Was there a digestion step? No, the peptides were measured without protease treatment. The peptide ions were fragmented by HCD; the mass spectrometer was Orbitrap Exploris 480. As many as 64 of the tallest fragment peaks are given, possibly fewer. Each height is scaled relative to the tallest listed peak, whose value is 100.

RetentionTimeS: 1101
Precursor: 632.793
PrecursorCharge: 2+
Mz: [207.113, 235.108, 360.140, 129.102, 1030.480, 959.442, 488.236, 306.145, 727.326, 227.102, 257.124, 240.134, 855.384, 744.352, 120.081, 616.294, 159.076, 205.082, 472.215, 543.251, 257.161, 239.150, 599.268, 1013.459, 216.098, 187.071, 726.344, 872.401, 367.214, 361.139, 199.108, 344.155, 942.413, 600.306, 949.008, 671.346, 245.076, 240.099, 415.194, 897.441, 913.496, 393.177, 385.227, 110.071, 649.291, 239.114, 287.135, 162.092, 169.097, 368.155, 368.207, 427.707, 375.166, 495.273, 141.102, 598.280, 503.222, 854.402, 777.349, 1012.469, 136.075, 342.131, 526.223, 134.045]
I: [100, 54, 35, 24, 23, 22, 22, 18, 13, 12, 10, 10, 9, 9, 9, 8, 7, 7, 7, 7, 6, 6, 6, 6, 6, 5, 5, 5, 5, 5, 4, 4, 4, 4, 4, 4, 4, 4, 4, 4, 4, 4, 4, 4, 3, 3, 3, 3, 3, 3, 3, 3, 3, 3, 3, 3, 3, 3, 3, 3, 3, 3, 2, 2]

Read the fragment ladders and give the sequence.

The precursor ion (m/z 632.793, charge 2+) has a neutral mass of 1263.571 Da.

Take water plus a proton (19.018) as the start and read the y series from the C-terminus:
y1 134.045: +115.027 = D
y3 360.140: +226.095 = a gap that may be E + P (this step gives no order)
y4 488.236: +128.096 = K
y5 616.294: +128.058 = Q
y6 744.352: +128.058 = Q
y8 959.442: +215.090 = a gap that may be N + T, or Q + S (this step gives no order)
y9 1030.480: +71.038 = A
End of the y ladder to MH+: 234.10 = a gap that may be A + Y, or F + S, or H + P (this step gives no order)

b series, N-terminal end first, starting from the mass of a proton (1.007):
b2 235.108: +234.101 = a gap that may be A + Y, or F + S, or H + P (this step gives no order)
b3 306.145: +71.037 = A
b4 393.177: +87.032 = S
b6 649.291: +256.114 = a mass that would fit Q + Q
b7 777.349: +128.058 = Q

Between the cleavages of b 393.177 and y 744.352, by the precursor mass: 128.06 = Q

Combined: <234.101>ASQQQK<226.095>D. These steps give only the mass of each gap.

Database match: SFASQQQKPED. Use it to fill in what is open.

SF weighs 234.100, for the gap of 234.101.
PE weighs 226.095, for the gap of 226.095.
The peptide's calculated mass is 1263.573 Da.

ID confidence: very strong, 99%
Fragment ions:
- 120.08: immonium F
- 134.05: y1
- 159.08: int AS
- 199.11: int PE-CO
- 207.11: a2
- 216.10: int SQ
- 227.10: int PE
- 235.11: b2
- 245.08: y2-H2O
- 257.12: int QQ
- 257.16: int QK
- 287.14: int ASQ
- 306.15: b3
- 342.13: y3-H2O
- 344.16: int SQQ
- 360.14: y3
- 375.17: b4-H2O
- 393.18: b4
- 415.19: int ASQQ
- 427.71: y7-H2O²⁺
- 472.22: int SQQQ
- 488.24: y4
- 503.22: b5-H2O
- 598.28: y5-H2O
- 599.27: y5-NH3
- 616.29: y5
- 649.29: b6
- 726.34: y6-H2O
- 727.33: y6-NH3
- 744.35: y6
- 777.35: b7
- 854.40: y7-H2O
- 855.38: y7-NH3
- 942.41: y8-NH3
- 959.44: y8
- 1012.47: y9-H2O
- 1013.46: y9-NH3
- 1030.48: y9